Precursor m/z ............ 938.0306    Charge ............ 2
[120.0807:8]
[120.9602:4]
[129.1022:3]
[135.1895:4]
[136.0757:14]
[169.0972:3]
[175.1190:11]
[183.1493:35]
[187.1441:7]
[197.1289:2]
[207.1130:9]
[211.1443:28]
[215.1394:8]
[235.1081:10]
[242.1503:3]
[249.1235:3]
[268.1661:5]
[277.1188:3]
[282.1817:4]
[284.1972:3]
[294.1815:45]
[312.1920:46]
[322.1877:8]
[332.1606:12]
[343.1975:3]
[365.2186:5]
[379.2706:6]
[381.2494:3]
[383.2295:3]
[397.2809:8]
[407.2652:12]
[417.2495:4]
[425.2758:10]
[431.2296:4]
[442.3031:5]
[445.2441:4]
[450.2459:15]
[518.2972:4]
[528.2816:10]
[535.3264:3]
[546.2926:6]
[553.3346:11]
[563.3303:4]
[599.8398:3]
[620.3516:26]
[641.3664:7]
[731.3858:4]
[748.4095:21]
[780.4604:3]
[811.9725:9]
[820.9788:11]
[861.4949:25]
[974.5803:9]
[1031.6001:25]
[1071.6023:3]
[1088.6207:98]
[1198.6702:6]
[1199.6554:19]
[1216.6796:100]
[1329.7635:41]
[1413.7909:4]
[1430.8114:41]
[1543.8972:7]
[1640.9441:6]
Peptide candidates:
1. YAPLTIQGGLLQGIQFR	0.99
Molecular formula: C87H139N23O23; Monoisotopic mass: 1874.0414 Da; Precursor error: +2.8 ppm
Matched peaks: y1 175.1190, y2 322.1877, y3 450.2459, y4 563.3303, y5 620.3516, y6 748.4095, y7 861.4949, y8 974.5803, y9 1031.6001, y10 1088.6207, y11 1216.6796, y12 1329.7635, y13 1430.8114, y14 1543.8972, y15 1640.9441, y15²⁺ 820.9788, b2 235.1081, b3 332.1606, b4 445.2441, b5 546.2926, y6-NH3 731.3858, y10-NH3 1071.6023, y11-NH3 1199.6554, y13-NH3 1413.7909, y15-H2O²⁺ 811.9725, b5-H2O 528.2816, b6-H2O 641.3664, a2 207.1130, a4 417.2495, a5 518.2972, internal-AP 169.0972, internal-PL-CO 183.1493, internal-LT-CO 187.1441, internal-LT-H2O 197.1289, internal-PL 211.1443, internal-LT 215.1394, internal-IQ 242.1503, internal-APL 282.1817, internal-GLL 284.1972, internal-PLT-H2O 294.1815, internal-PLT 312.1920, internal-TIQ 343.1975, internal-APLT 383.2295, internal-PLTI 425.2758, internal-PLTIQ 553.3346, imm. F 120.0807, imm. Y 136.0757

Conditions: For digestion, trypsin was used. MS instrument: Orbitrap Exploris 480 | fragmentation: HCD.